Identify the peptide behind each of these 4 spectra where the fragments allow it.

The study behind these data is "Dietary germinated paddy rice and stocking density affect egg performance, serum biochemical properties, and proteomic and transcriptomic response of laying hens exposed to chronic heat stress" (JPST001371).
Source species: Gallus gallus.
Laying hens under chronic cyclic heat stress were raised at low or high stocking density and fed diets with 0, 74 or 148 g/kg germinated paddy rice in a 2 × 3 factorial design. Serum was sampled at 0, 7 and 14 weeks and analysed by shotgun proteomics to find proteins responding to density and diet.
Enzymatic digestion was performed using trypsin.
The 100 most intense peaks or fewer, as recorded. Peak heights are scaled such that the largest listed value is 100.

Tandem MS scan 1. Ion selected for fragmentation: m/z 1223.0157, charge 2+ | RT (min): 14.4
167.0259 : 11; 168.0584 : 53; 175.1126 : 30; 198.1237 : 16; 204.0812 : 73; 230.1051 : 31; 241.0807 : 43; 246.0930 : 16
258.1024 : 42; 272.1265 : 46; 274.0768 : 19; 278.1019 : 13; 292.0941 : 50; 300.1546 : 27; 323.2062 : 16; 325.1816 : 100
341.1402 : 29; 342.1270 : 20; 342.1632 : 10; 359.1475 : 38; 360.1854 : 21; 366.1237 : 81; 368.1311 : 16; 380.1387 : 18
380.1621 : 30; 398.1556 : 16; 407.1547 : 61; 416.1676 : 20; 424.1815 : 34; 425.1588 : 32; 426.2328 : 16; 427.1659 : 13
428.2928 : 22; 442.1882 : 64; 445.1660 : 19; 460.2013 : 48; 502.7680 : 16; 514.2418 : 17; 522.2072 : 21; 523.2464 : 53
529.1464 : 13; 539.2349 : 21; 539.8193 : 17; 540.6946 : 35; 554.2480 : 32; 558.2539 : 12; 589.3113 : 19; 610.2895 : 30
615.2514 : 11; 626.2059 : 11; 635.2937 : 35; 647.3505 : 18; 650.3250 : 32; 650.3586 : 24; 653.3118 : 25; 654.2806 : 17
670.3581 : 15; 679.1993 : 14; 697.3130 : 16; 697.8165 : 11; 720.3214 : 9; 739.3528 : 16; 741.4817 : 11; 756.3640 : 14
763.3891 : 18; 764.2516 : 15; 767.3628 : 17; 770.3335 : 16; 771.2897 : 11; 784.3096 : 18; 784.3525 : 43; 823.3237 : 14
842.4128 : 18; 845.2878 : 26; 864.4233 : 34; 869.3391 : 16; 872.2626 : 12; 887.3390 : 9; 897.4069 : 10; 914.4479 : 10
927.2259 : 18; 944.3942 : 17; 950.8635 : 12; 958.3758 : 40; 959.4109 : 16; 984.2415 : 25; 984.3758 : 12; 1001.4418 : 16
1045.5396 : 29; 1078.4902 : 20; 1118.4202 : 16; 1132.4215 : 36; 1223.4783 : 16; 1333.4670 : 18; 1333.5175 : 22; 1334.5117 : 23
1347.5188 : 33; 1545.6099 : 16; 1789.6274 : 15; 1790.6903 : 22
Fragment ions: {"175.1126": "y1 +R", "360.1854": "y3 +AN", "523.2464": "y4 +Y", "610.2895": "y5 +S", "697.3130": "y6 +S", "958.3758": "y8 +C(pam)S", "1118.4202": "y9 +C(cam)", "1333.5175": "y11 +SQ", "258.1024": "b2 +QE", "359.1475": "b3 +T", "460.2013": "b4 +T", "670.3581": "b6 +PI", "784.3525": "b7 +N", "272.1265": "y2-NH3", "615.2514": "y10-NH3++", "984.3758": "y17-H2O++", "241.0807": "b2-NH3", "341.1402": "b3-H2O", "342.1270": "b3-NH3", "442.1882": "b4-H2O", "539.2349": "b5-H2O", "653.3118": "b6-NH3", "767.3628": "b7-NH3", "230.1051": "a2", "756.3640": "a7", "325.1816": "internal-PIN", "416.1676": "internal-DNVS", "425.1588": "internal-SSSY", "554.2480": "internal-PINDN", "1334.5117": "y11 isotope"}
Hits:
1) QETTPINDNVSQC(cam)C(pam)SSSYANR [0.75]
Neutral mass: 2444.017 Da

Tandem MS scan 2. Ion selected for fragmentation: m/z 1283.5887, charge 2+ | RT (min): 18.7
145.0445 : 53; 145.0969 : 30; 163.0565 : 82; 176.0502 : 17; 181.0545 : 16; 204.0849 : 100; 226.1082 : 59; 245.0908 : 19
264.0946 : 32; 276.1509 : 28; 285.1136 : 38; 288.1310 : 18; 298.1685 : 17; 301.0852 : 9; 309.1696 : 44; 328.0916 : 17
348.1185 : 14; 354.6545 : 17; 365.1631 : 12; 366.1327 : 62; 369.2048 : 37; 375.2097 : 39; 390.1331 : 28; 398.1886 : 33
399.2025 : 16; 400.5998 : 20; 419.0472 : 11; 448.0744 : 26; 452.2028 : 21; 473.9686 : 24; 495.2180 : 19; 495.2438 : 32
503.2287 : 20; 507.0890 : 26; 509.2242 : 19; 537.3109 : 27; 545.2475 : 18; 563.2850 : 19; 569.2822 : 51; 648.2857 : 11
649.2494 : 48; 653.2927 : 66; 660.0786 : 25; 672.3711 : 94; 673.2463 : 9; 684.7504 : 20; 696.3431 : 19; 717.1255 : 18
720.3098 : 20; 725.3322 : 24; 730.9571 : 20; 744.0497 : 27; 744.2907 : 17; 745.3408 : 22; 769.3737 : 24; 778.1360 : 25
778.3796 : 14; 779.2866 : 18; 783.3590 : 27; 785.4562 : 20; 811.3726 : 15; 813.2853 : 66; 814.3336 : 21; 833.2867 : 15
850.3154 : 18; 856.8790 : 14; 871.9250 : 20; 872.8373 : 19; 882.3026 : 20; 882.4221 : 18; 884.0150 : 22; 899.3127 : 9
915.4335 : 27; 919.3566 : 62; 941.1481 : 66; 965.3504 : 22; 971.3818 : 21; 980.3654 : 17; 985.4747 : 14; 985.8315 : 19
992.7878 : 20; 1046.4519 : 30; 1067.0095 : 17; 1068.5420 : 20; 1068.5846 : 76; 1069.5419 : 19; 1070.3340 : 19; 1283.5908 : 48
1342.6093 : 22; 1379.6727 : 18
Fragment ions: {"276.1509": "y2 +EK", "375.2097": "y3 +V", "672.3711": "y6 +PSL", "785.4562": "y7 +L", "1068.5846": "y10 +PAD", "390.1331": "b3 +SQC(pam)", "503.2287": "b4 +I", "779.2866": "b6 +M(ox)E", "850.3154": "b7 +A", "833.2867": "b7-NH3"}
Hits:
1) SQC(pam)IM(ox)EAEFDEKPADLPSLVEK [0.35]
Neutral mass: 2565.163 Da

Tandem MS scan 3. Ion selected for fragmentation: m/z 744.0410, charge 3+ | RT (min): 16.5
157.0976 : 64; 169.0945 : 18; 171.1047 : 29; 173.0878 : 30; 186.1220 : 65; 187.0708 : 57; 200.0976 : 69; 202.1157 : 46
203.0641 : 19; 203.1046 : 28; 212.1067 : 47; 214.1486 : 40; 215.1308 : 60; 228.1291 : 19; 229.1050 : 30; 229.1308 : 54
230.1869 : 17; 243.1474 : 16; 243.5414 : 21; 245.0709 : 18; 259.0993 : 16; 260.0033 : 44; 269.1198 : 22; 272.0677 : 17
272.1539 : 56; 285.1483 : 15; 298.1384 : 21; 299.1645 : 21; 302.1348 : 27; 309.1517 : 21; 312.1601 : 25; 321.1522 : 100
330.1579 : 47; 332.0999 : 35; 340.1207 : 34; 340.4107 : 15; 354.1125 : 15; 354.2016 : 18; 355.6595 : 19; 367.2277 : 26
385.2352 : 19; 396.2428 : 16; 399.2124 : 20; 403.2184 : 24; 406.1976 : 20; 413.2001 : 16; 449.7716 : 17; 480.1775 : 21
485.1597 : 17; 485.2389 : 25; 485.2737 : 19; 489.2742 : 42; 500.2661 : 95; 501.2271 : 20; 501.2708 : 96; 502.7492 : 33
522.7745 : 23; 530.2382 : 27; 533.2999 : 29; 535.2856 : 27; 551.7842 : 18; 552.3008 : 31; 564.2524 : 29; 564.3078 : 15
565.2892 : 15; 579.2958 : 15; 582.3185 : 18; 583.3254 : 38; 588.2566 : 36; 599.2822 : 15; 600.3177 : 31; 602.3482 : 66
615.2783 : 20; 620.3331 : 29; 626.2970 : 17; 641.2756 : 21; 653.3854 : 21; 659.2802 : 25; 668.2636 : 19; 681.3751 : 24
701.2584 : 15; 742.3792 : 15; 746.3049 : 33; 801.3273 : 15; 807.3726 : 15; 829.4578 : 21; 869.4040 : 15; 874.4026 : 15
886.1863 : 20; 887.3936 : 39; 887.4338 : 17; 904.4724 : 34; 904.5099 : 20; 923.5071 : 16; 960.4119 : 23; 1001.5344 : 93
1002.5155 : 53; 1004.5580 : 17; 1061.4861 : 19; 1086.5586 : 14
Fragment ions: {"406.1976": "y3 +VC(cam)K", "904.5099": "y9", "1001.5344": "y10 +P", "501.2708": "y10++", "551.7842": "y11++ +T", "171.1047": "b2 +AV", "272.1539": "b3 +T", "385.2352": "b4 +L", "500.2661": "b5 +D", "887.3936": "b10", "829.4578": "y8-H2O", "887.4338": "y9-NH3", "367.2277": "b4-H2O", "869.4040": "b10-H2O"}
Hits:
1) AVTLDESGGGLQTPGGALSLVC(cam)K [0.90]
Share of listed intensity explained: 19%
Neutral mass: 2229.101 Da
Residues the ladder does not order: A1-V2, E6-G10, L11-Q12, G15-L20, V21-K23

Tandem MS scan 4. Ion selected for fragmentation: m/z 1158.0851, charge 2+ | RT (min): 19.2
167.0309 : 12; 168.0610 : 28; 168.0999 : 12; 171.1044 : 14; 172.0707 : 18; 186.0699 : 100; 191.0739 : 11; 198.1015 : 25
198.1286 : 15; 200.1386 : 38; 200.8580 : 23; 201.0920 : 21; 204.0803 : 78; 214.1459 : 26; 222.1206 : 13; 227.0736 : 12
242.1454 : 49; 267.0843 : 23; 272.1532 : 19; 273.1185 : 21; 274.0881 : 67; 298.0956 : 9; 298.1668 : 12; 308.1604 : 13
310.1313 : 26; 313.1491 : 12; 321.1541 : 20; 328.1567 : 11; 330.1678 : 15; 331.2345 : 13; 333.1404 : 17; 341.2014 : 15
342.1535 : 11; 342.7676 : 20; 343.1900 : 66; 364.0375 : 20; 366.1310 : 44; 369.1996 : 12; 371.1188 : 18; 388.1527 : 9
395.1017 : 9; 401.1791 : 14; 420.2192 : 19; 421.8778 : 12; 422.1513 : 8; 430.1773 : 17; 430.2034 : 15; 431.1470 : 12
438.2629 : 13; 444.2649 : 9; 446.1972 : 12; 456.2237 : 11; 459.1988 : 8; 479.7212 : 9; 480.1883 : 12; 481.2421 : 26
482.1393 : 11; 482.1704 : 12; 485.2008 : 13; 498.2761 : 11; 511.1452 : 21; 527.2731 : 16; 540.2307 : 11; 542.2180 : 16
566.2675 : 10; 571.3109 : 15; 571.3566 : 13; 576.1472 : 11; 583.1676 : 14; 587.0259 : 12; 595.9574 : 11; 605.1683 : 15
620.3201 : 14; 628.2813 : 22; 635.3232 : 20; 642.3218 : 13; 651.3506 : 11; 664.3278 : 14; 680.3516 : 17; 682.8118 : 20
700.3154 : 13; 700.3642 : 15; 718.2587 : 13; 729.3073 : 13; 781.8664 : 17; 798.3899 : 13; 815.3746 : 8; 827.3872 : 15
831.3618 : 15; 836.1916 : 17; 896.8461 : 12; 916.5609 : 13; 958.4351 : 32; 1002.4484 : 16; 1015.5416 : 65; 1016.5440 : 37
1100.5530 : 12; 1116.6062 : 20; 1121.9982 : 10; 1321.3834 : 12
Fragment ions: nothing assigned
Hits: none found
Neutral mass: 2314.156 Da